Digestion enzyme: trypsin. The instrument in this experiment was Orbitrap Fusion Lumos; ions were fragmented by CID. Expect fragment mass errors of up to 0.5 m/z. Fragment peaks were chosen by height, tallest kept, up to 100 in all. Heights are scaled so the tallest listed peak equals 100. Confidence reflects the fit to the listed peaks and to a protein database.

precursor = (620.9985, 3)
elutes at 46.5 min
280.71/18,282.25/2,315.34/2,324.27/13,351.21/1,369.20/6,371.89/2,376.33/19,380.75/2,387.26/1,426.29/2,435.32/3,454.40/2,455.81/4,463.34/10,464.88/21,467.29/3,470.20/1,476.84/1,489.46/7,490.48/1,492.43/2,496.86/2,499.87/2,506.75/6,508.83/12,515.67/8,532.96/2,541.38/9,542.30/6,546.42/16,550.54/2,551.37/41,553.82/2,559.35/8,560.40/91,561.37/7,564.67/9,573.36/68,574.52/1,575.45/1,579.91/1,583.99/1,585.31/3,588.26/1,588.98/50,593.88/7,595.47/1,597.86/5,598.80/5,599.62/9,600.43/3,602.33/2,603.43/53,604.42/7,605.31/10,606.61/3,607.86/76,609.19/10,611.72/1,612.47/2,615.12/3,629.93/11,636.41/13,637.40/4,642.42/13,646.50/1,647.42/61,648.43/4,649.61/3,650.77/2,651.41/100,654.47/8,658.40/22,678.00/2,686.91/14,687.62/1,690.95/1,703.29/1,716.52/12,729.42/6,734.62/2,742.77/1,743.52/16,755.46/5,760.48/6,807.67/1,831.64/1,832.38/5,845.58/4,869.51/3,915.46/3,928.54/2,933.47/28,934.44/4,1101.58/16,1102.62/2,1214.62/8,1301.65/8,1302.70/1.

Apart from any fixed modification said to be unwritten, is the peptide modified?
Modified: yes (a TMT 6/10/11-plex tag on the N-terminus, carbamidomethylation on C2 and a TMT 6/10/11-plex tag on K13).

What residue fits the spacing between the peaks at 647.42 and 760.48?
Between the peaks lies a gap of 113.06, matching leucine or isoleucine (L/I), for which the residue mass is 113.08.

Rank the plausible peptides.
[TMT6plex]-PC[Carbamidomethyl]SEETPAISPSK[TMT6plex]
Confidence in the match: almost certain

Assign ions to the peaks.
mz,ion
651.41,b10++
560.40,y3
607.86,b9++
647.42,y4
551.37,b8++
933.47,b6
464.88,y7++
376.33,y1
280.71,y3++
1101.58,b8
546.42,a3
743.52,b12++ or y5-NH3
324.27,y4++
642.42,b10-H2O++
463.34,y2
1301.65,b10
1214.62,b9
561.37,y3 13C
760.48,y5
832.38,b5
455.81,y7-H2O++
648.43,y4 13C
934.44,b6 13C
467.29,b6++
915.46,b6-H2O
380.75,y5++
1102.62,b8 13C
1302.70,b10 13C

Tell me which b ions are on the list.
b5, b6, b8, b9 and b10.

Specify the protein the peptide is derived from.
Isoform 2 of Deoxyuridine 5'-triphosphate nucleotidohydrolase, mitochondrial (DUT, P33316-2), residues 2 to 14.

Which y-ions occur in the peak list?
y1, y2, y3, y4, y5 and y7.